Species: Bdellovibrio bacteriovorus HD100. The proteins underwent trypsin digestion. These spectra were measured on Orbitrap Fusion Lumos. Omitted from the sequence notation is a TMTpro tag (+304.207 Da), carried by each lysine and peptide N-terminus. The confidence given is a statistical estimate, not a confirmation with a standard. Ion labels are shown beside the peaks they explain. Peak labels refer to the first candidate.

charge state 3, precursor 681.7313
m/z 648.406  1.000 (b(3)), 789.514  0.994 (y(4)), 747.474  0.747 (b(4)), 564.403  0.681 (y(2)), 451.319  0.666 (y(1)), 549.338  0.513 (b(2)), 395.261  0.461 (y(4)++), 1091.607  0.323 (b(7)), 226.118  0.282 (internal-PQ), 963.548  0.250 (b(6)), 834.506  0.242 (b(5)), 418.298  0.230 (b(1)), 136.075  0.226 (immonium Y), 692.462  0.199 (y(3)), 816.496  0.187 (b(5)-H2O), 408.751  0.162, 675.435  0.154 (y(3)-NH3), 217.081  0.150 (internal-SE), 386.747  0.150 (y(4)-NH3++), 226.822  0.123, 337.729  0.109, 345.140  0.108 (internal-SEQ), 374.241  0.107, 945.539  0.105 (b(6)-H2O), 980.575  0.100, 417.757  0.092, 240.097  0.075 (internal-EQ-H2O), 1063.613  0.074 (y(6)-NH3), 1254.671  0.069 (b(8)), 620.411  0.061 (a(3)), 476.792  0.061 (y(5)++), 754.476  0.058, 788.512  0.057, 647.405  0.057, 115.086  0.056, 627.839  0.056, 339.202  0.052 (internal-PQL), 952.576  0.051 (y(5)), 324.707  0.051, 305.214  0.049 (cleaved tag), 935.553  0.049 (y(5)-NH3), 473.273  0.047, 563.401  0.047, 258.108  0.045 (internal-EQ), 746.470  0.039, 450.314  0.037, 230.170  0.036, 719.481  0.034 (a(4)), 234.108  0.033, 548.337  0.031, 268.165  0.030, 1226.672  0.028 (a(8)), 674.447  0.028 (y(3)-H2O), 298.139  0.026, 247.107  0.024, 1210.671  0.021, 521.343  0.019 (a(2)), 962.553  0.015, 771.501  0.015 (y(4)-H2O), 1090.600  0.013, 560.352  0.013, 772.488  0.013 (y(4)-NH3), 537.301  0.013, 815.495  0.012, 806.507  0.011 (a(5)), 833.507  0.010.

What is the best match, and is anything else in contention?
LMVVSEQYPQLK - high

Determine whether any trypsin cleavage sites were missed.
No missed sites.